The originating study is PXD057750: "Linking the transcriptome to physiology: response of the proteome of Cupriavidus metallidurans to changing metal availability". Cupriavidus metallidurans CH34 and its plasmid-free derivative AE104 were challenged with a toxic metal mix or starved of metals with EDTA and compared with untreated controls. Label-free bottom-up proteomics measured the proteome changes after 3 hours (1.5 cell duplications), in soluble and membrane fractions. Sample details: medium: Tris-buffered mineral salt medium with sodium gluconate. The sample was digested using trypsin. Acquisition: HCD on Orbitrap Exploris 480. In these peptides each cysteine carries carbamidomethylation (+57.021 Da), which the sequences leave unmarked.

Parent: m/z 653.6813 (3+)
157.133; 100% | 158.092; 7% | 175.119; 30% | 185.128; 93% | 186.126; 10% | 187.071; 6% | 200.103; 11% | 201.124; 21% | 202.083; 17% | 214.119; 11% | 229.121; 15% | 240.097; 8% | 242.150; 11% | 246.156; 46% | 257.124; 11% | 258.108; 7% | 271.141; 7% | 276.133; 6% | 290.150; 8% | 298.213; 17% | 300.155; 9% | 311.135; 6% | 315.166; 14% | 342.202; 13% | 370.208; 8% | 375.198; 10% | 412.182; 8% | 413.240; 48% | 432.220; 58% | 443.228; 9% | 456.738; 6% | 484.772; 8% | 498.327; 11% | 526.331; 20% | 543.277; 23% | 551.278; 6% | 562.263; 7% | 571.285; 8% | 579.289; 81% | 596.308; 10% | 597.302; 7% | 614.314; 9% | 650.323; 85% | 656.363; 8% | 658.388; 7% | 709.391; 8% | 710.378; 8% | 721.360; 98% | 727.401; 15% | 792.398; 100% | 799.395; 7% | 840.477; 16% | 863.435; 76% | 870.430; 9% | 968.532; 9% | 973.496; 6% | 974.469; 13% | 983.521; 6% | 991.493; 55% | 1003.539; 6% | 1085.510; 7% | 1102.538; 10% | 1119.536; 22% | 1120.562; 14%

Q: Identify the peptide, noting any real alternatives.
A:
1. ALIDISNLQQAAAAFGEAR (0.99)

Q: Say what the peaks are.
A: 792.398 [y8]; 157.133 [a2]; 721.360 [y7]; 185.128 [b2]; 650.323 [y6]; 579.289 [y5]; 863.435 [y9]; 432.220 [y4]; 991.493 [y10]; 413.240 [b4]; 246.156 [y2]; 175.119 [y1]; 201.124 [internal IS]; 298.213 [b3]; 202.083 [internal SN]; 840.477 [b8]; 727.401 [b7]; 315.166 [internal ISN]; 342.202 [internal LID]; 974.469 [y10-NH3]; 257.124 [internal QQ]; 242.150 [internal LQ]; 200.103 [internal QA]; 214.119 [internal AAA]; 375.198 [y3]; 1102.538 [y11-NH3]; 968.532 [b9]; 240.097 [internal GEA-H2O]; 290.150 [y5++]; 370.208 [internal LQQ]; 709.391 [b7-H2O]; 710.378 [b7-NH3]; 158.092 [y1-NH3]; 562.263 [y5-NH3]; 271.141 [internal QAA]; 258.108 [internal GEA]; 187.071 [internal GE]; 551.278 [y11-H2O++]; 276.133 [internal AFG]

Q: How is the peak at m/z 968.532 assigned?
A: m/z 968.532, ion b9, the first 9 residues (ALIDISNLQ), charge 1+.

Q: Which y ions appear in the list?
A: y1, y2, y3, y4, y5, y6, y7, y8, y9 and y10.

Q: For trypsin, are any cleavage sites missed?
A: No.

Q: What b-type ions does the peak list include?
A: b2, b3, b4, b7, b8 and b9.